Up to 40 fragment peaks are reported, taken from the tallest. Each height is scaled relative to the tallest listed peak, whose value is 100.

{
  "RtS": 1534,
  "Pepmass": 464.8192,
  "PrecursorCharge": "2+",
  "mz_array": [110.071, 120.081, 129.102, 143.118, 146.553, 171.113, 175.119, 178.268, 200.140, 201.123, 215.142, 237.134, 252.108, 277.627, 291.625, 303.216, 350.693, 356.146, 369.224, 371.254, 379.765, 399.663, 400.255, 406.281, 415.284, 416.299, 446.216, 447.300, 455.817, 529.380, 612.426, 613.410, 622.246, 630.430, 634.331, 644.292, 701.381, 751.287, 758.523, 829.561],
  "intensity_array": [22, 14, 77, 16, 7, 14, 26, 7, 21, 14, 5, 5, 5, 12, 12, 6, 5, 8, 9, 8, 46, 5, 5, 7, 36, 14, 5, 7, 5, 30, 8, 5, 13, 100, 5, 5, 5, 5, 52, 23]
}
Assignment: VAKTILKR [99%]
Modified residues: none
Monoisotopic mass: 927.6229 Da
Precursor mass error: +1.0 ppm
Intensity explained: 61%
Bond coverage: 7 of 7
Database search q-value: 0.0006
Neutral mass: 927.624 Da
Residues whose order the peaks leave open: none
Identified fragments: 143.12 a2, 171.11 b2, 175.12 y1, 200.14 int(AK), 303.22 y2, 371.25 y6-NH3++, 379.77 y6++, 400.26 b4, 406.28 y7-H2O++, 415.28 y7++, 416.30 y3, 455.82 p-H2O++, 529.38 y4, 630.43 y5, 758.52 y6, 829.56 y7

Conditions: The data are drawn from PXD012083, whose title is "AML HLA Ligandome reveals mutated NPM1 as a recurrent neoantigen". The biological material was derived from Homo sapiens. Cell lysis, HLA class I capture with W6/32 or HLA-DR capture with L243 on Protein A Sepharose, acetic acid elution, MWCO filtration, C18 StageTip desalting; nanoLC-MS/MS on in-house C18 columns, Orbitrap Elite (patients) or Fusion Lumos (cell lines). Sample conditions: clinical group: acute myeloid leukemia; extract: HLA-bound peptides (immunoprecipitation). Protease: none. Frag. method: HCD.